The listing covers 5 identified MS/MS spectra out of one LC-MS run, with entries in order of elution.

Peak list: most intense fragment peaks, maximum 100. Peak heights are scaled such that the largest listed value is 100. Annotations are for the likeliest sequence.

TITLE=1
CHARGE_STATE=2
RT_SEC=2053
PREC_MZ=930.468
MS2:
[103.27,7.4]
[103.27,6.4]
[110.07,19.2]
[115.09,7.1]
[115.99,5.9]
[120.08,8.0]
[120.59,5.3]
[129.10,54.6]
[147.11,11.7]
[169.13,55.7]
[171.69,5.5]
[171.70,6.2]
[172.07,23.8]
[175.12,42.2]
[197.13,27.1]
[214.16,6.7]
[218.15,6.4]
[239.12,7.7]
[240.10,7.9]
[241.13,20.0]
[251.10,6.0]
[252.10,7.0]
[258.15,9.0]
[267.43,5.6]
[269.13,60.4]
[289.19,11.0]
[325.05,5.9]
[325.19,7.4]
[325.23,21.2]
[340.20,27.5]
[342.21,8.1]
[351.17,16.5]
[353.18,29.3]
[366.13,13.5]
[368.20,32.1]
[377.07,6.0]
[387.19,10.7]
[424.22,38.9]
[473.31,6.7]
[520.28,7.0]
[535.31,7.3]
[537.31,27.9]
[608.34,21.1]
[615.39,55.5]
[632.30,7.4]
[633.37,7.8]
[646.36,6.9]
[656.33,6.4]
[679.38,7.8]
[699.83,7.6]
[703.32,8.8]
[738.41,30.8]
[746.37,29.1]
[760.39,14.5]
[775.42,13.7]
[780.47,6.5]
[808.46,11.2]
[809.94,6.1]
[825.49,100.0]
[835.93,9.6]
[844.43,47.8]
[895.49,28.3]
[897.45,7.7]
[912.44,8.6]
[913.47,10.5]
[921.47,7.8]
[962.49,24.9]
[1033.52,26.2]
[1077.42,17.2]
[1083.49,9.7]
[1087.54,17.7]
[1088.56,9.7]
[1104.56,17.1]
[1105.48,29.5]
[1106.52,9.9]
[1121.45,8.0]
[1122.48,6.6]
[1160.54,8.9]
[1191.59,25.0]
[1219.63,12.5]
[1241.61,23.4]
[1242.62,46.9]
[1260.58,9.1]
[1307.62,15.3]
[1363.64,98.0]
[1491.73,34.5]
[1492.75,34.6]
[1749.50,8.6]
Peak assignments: y1 +R at 175.12; y4 +NFV at 535.31; y9 at 962.49; y10 +A at 1033.52; y11 +A at 1104.56; y12 +S at 1191.59; y14 +GD at 1363.64; y15 +K at 1491.73; y15²⁺ at 746.37; y17²⁺ +PV at 844.43; b2 +GN at 172.07; b3 +P at 269.13; b4 +V at 368.20; b10 at 897.45; y11-NH3 at 1087.54; y17-NH3²⁺ at 835.93; b3-NH3 at 252.10; b4-NH3 at 351.17; b15-NH3 at 1307.62; a3 at 241.13; a4 at 340.20; internal PVK at 325.23; immonium F at 120.08
Candidates, best first:
- GNPVKGDSAAGGGQQNFVR isolated at M+1 - confident
Modifications: none
Elemental formula: C77H123N27O27
Theoretical neutral mass: 1857.9082 Da
Cleavages seen: 10 of 18
Protein's organism: Candida albicans

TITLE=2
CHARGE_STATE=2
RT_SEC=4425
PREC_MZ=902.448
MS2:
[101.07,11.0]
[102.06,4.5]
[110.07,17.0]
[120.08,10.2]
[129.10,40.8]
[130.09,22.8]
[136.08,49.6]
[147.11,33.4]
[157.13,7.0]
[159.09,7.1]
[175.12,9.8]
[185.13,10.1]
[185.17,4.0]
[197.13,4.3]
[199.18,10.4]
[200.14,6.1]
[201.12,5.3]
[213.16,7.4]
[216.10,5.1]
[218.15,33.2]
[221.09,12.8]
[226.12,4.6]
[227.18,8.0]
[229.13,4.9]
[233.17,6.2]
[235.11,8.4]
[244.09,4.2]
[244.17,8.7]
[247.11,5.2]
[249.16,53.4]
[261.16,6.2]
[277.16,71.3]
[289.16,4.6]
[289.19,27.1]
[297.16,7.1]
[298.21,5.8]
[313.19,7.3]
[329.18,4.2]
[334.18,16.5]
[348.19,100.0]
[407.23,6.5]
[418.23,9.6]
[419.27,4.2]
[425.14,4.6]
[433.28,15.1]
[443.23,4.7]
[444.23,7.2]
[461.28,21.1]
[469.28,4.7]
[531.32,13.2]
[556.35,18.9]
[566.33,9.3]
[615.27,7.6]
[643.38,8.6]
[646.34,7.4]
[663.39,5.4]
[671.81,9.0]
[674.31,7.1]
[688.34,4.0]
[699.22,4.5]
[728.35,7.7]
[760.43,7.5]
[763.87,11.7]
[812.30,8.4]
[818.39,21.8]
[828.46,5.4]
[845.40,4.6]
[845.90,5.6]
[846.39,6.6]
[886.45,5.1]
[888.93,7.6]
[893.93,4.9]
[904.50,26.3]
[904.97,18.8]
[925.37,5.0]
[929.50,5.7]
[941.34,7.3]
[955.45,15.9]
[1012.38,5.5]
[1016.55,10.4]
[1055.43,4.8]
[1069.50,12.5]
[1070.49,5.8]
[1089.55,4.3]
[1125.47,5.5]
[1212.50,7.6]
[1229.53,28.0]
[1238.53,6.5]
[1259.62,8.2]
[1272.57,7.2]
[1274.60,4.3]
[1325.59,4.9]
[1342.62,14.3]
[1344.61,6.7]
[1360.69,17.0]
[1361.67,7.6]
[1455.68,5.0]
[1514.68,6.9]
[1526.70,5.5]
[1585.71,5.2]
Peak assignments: y1 +K at 147.11; y2 +A at 218.15; y3 +A at 289.19; y4 +E at 418.23; y5 +L at 531.32; y6 +D at 646.34; y8 +GD at 818.39; y9 +H at 955.45; y10 +N at 1069.50; y11 +C[Carbamidomethyl] at 1229.53; y11²⁺ at 615.27; y12 +I at 1342.62; y12²⁺ at 671.81; y13 +L at 1455.68; y13²⁺ at 728.35; y14²⁺ +A at 763.87; y15²⁺ +Y at 845.40; b2 +LY at 277.16; b3 +A at 348.19; b4 +L at 461.28; b11 at 1272.57; y1-H2O at 129.10; y1-NH3 at 130.09; y2-H2O at 200.14; y2-NH3 at 201.12; y11-NH3 at 1212.50; y12-NH3 at 1325.59; b5-H2O at 556.35; a2 at 249.16; a4 at 433.28; internal AL-CO at 157.13; internal AL at 185.13; internal LI-CO at 199.18; internal LI at 227.18; internal YA at 235.11; internal ALI at 298.21; internal HGDD at 425.14; immonium E at 102.06; immonium H at 110.07; immonium Y at 136.08; y15²⁺ M+1 at 845.90
Candidates, best first:
- LYALIC[Carbamidomethyl]NHGDDLEAAK isolated at M+1 - confident
Modifications: carbamidomethylation on C6
Elemental formula: C78H123N21O26S
Theoretical neutral mass: 1801.8669 Da
Cleavages seen: 14 of 15
Protein's organism: Candida albicans

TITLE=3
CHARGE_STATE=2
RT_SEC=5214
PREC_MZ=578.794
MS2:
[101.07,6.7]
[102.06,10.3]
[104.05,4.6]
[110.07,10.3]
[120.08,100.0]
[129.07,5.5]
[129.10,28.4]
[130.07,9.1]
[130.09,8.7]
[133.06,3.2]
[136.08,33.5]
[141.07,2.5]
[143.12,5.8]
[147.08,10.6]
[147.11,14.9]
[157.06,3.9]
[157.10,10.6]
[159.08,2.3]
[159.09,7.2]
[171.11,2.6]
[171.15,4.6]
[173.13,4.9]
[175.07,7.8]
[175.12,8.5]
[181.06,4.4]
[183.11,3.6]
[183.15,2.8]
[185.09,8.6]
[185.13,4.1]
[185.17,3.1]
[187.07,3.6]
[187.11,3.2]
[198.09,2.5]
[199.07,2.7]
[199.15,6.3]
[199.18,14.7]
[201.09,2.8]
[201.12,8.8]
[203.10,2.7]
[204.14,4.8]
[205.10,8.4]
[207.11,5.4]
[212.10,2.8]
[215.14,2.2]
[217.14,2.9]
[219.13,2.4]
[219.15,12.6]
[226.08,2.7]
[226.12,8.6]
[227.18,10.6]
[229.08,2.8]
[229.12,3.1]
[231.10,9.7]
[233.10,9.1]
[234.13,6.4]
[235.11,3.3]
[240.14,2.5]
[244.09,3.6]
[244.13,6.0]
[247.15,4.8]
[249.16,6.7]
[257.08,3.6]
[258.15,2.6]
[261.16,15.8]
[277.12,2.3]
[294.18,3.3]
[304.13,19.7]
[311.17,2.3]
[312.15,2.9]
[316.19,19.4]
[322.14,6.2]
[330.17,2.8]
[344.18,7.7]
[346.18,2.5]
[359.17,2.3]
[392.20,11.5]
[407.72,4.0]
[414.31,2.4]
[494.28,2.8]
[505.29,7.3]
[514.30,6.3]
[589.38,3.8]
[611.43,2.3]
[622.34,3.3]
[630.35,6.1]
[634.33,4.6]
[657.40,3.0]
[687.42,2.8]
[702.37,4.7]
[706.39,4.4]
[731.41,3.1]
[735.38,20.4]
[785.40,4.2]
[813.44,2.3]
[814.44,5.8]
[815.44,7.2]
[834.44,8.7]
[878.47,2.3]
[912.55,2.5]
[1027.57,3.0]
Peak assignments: y1 +K at 147.11; y2 +N at 261.16; y3 +M at 392.20; y4 +I at 505.29; y5 +E at 634.33; y6 +T at 735.38; y7 +V at 834.44; b2 +SS at 175.07; b3 +F at 322.14; y1-H2O at 129.10; y1-NH3 at 130.09; y2-NH3 at 244.13; b2-H2O at 157.06; b3-H2O at 304.13; a2 at 147.08; internal VTE-H2O at 312.15; internal VTE at 330.17; internal TEI at 344.18; internal IMN at 359.17; immonium E at 102.06; immonium M at 104.05; immonium F at 120.08
Candidates, best first:
- SSFVTEIMNK isolated at M+1 - confident
Modifications: none
Elemental formula: C50H82N12O17S
Theoretical neutral mass: 1154.5642 Da
Cleavages seen: 8 of 9
Protein's organism: Candida albicans

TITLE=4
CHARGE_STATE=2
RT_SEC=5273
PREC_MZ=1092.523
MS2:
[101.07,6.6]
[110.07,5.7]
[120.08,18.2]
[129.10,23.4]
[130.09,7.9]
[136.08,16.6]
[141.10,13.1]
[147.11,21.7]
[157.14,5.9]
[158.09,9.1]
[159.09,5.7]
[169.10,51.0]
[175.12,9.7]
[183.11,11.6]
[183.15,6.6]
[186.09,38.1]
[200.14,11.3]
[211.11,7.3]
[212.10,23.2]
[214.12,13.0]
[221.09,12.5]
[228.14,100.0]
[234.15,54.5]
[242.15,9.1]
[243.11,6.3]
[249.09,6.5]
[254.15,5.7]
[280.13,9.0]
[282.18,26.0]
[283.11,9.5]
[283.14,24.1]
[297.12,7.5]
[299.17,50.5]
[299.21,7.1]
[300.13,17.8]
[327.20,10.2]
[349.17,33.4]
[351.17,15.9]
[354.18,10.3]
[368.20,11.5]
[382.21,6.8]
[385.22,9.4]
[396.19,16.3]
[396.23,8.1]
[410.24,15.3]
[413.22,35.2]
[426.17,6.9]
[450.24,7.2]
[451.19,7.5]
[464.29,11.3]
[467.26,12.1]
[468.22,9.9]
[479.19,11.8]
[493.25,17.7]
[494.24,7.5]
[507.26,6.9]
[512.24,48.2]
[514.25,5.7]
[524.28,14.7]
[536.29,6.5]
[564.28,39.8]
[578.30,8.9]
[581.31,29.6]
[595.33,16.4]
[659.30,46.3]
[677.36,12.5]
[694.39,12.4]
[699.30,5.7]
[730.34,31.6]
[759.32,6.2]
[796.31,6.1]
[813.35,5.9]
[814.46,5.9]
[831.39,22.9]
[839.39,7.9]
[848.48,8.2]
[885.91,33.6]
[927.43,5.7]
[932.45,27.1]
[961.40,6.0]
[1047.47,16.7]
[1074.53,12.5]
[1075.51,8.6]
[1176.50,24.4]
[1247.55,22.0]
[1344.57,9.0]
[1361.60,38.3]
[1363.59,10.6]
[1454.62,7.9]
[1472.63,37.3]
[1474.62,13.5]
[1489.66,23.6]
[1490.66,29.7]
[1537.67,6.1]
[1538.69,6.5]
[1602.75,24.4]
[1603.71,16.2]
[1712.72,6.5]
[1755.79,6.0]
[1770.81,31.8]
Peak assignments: y1 +K at 147.11; y2 +S at 234.15; y3 +D at 349.17; y4 +Y at 512.24; y5 +F at 659.30; y6 +A at 730.34; y7 +T at 831.39; y8 +T at 932.45; y9 +D at 1047.47; y10 +E at 1176.50; y11 +A at 1247.55; y12 +N at 1361.60; y13 +Q at 1489.66; y14 +I at 1602.75; y16 +PA at 1770.81; y16²⁺ at 885.91; b2 +IN at 228.14; b3 +A at 299.17; b4 +N at 413.22; b6 +PA at 581.31; b7 +I at 694.39; y1-H2O at 129.10; y1-NH3 at 130.09; y12-NH3 at 1344.57; y13-NH3 at 1472.63; b2-NH3 at 211.11; b4-NH3 at 396.19; b5-NH3 at 493.25; b6-NH3 at 564.28; b7-NH3 at 677.36; a2 at 200.14; a4 at 385.22; internal PA-CO at 141.10; internal NA-CO at 158.09; internal PA at 169.10; internal NA at 186.09; internal NP at 212.10; internal IQ at 242.15; internal QN at 243.11; internal PAI at 282.18; internal ANP at 283.14; internal NAN at 300.13; internal ANPA at 354.18; internal PAIQ at 410.24; internal FYD at 426.17; internal PAIQN at 524.28; internal PAIQNA at 595.33; immonium Q at 101.07; immonium F at 120.08; immonium Y at 136.08; y13 M+1 at 1490.66
Candidates, best first:
- INANPAIQNAEDTTAFYDSK isolated at M+1 - confident
Modifications: none
Elemental formula: C94H143N25O35
Theoretical neutral mass: 2182.0178 Da
Cleavages seen: 17 of 19
Protein's organism: Candida albicans

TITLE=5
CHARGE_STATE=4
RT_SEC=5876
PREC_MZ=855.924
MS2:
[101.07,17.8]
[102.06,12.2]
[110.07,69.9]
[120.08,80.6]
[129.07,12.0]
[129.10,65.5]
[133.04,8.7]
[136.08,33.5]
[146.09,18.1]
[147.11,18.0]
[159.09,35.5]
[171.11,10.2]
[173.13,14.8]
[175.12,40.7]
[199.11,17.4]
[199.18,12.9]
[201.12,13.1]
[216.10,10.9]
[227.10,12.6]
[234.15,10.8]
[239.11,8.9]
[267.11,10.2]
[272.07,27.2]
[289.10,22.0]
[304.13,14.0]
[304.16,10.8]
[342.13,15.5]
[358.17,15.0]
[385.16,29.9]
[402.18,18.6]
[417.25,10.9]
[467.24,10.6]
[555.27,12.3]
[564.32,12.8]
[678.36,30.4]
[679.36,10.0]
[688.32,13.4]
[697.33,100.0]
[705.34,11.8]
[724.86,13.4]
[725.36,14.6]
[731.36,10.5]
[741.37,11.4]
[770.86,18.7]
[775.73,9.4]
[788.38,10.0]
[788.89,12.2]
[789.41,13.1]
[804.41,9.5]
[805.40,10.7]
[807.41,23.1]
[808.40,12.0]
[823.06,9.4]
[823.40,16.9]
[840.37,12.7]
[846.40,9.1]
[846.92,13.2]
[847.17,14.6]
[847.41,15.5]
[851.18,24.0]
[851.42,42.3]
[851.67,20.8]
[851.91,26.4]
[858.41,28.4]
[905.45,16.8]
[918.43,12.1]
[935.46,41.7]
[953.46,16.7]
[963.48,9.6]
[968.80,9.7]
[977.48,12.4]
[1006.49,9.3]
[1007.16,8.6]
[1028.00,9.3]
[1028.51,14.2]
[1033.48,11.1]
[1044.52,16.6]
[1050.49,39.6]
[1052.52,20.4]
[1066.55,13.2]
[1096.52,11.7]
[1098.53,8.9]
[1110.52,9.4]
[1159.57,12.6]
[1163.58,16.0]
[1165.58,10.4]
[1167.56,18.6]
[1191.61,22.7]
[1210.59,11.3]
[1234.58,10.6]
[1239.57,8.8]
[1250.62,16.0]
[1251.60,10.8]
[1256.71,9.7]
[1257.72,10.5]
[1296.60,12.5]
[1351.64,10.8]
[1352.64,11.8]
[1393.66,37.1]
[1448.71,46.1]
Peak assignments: y1 +R at 175.12; y2 +E at 304.16; y3 +I at 417.25; y4 +F at 564.32; y5 +N at 678.36; y6 +E at 807.41; y7 +Q at 935.46; y8 +D at 1050.49; y9 +L at 1163.58; y10 +S at 1250.62; y11 +T at 1351.64; y12 +P at 1448.71; y12²⁺ at 724.86; y13²⁺ +K at 788.89; y17²⁺ at 1028.00; y18²⁺ +H at 1096.52; y18³⁺ at 731.36; y20²⁺ +IY at 1234.58; y20³⁺ at 823.40; y24³⁺ at 968.80; y25³⁺ +L at 1006.49; b2 +QC[Carbamidomethyl] at 289.10; b3 +L at 402.18; y6-H2O at 789.41; y7-NH3 at 918.43; y8-NH3 at 1033.48; y15-NH3²⁺ at 905.45; b2-NH3 at 272.07; b3-NH3 at 385.16; b5-NH3 at 555.27; b7-H2O at 804.41; b7-NH3 at 805.40; b8-H2O²⁺ at 467.24; b10-NH3 at 1210.59; b13-NH3²⁺ at 788.38; b16-NH3²⁺ at 977.48; a1 at 101.07; prec-NH3⁴⁺ at 851.18; internal LG at 171.11; internal SL-CO at 173.13; internal PT at 199.11; internal SL at 201.12; internal HE-CO at 239.11; internal HE at 267.11; immonium E at 102.06; immonium H at 110.07; immonium F at 120.08; immonium C(cam) at 133.04; immonium Y at 136.08; y12²⁺ M+1 at 725.36; y11 M+1 at 1352.64
Candidates, best first:
- QC[Carbamidomethyl]LLGLHEIYHNNSYKPTSLDQENFIER isolated at M+2 - confident
Modifications: carbamidomethylation on C2
Elemental formula: C150H228N42O48S
Theoretical neutral mass: 3417.6412 Da
Cleavages seen: 19 of 27
Protein's organism: Candida albicans

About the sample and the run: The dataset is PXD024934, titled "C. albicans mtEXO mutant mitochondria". Source species: Candida albicans. The sample: material: isolated mitochondria; extract: FASP trypsin digest. The proteins were cleaved with trypsin. The fragmentation method was HCD, and the measurements were made on LTQ Orbitrap Elite.